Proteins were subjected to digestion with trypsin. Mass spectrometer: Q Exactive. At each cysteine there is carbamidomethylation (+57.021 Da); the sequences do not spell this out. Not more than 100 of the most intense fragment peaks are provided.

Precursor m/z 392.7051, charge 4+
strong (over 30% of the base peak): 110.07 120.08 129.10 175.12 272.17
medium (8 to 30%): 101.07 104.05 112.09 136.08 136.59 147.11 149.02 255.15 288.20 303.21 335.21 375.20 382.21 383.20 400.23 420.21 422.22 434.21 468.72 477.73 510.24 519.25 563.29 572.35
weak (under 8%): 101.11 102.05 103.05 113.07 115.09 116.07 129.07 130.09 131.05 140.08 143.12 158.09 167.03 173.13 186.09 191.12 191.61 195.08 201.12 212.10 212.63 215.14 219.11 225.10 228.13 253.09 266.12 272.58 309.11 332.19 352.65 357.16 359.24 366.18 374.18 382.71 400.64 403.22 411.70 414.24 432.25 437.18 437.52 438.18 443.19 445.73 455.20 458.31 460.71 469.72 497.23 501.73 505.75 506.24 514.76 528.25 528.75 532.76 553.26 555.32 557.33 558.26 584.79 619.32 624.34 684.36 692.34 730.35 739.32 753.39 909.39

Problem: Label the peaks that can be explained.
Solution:
- 101.07: imm Q
- 101.11: a1
- 104.05: imm M
- 110.07: imm H
- 112.09: imm R-NH3
- 136.59: y2²⁺
- 158.09: y1-NH3
- 175.12: y1
- 215.14: int TL
- 225.10: int HS
- 228.13: int NL
- 253.09: int DH
- 255.15: y2-NH3
- 272.17: y2
- 357.16: b3-NH3
- 374.18: b3
- 383.20: y3-NH3
- 400.23: y3
- 434.21: b7²⁺
- 468.72: b8-H2O²⁺
- 477.73: b8²⁺
- 519.25: b9-H2O²⁺
- 528.25: b9²⁺
- 532.76: y9-NH3²⁺
- 584.79: b10²⁺
- 684.36: y6-NH3
- 730.35: b6

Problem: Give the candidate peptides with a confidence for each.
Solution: KMNLQDHSTLQPR
Probability: 99%